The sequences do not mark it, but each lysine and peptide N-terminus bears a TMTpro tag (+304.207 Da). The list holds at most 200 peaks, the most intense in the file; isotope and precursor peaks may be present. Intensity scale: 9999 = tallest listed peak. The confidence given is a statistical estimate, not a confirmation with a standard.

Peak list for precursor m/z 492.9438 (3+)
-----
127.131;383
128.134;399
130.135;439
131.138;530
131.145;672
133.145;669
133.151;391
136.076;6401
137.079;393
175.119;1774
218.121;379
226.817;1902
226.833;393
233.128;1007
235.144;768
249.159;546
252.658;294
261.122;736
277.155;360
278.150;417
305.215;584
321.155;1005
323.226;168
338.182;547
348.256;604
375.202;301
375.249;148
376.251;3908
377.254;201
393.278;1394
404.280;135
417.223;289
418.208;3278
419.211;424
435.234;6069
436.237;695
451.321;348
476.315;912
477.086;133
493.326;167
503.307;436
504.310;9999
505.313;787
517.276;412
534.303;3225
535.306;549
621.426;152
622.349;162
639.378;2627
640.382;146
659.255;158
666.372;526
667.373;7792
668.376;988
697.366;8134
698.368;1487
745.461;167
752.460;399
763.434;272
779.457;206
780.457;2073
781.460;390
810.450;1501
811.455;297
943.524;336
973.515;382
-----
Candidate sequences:
  AQYLYVPYR (firm, 99%)
PTMs: only the fixed ones
Precursor mass error: -0.1 ppm
Intensity explained: 90%
Order not shown by the fragments: none
Assignments:
| m/z | ion |
|---|---|
| 175.119 | y1 |
| 338.182 | y2 |
| 435.234 | y3 |
| 218.121 | y3^2+ |
| 534.303 | y4 |
| 697.366 | y5 |
| 810.450 | y6 |
| 973.515 | y7 |
| 376.251 | b1 |
| 504.310 | b2 |
| 667.373 | b3 |
| 780.457 | b4 |
| 943.524 | b5 |
| 321.155 | y2-17 |
| 417.223 | y3-18 |
| 418.208 | y3-17 |
| 517.276 | y4-17 |
| 763.434 | b4-17 |
| 348.256 | a1 |
| 476.315 | a2 |
| 639.378 | a3 |
| 752.460 | a4 |
| 233.128 | internal-PY-28 |
| 249.159 | internal-YL-28 |
| 261.122 | internal-PY |
| 277.155 | internal-YL |
| 136.076 | Imm-Y |
| 305.215 | tag ion |
| 127.131 | reporter |
| 128.134 | reporter |
| 130.135 | reporter |
| 131.138 | reporter |
| 131.145 | reporter |
| 133.145 | reporter |
| 133.151 | reporter |
| 137.079 | Imm-Y 13C |
| 377.254 | b1 13C |
| 419.211 | y3-17 13C |
| 436.237 | y3 13C |
| 505.313 | b2 13C |
| 535.306 | y4 13C |
| 640.382 | a3 13C |
| 668.376 | b3 13C |
| 698.368 | y5 13C |
| 781.460 | b4 13C |
| 811.455 | y6 13C |

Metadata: The peptides come from proteins digested with trypsin. Run on Orbitrap Fusion Lumos.